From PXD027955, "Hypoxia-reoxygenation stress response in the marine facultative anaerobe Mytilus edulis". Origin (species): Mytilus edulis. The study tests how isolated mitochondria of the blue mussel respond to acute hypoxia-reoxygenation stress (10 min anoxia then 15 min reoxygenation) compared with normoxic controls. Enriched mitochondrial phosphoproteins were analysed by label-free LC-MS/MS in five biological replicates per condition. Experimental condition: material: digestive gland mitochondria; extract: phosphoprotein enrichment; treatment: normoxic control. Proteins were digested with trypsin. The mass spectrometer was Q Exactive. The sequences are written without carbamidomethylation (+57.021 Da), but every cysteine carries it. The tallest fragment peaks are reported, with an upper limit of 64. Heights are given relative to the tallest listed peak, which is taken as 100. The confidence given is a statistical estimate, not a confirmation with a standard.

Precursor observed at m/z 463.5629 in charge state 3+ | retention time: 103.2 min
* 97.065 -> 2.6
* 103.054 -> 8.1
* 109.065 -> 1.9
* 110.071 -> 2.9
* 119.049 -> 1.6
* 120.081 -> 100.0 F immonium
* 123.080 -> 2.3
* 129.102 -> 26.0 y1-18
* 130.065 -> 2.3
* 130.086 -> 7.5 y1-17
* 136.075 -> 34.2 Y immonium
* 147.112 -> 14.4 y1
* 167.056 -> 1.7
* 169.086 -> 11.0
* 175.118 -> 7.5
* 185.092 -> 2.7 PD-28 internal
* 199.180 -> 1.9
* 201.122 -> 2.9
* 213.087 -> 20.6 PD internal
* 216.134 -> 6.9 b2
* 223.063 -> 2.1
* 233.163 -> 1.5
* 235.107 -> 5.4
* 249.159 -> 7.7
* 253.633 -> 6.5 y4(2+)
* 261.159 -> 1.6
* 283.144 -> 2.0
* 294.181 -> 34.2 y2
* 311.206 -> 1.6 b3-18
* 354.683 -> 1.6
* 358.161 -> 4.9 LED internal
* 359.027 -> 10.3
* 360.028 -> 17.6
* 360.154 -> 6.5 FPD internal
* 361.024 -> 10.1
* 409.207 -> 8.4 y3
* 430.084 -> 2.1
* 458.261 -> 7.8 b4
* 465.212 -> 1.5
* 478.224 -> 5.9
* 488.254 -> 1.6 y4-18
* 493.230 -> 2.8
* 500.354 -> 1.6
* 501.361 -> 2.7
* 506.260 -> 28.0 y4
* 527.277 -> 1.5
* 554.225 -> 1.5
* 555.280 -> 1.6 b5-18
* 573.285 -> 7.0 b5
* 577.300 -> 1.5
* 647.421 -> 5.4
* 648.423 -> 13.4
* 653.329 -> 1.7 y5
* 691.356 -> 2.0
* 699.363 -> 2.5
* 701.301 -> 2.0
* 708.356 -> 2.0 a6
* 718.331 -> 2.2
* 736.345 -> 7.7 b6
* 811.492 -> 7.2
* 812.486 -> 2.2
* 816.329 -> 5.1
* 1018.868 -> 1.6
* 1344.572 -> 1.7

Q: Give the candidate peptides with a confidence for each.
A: SKLEDYFPDFK
Confidence in the match: 0.99

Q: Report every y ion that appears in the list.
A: y1, y2, y3, y4 and y5.

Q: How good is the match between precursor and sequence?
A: Compared with the calculated m/z (463.5626), the error amounts to +0.6 ppm.

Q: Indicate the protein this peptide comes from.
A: Guanine nucleotide-binding protein G(s) subunit alpha (MEDL_2858, A0A8S3PW16), residues 86 to 96.

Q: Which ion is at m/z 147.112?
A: Peak m/z 147.112 -> y1: the last residue (K), charge 1+.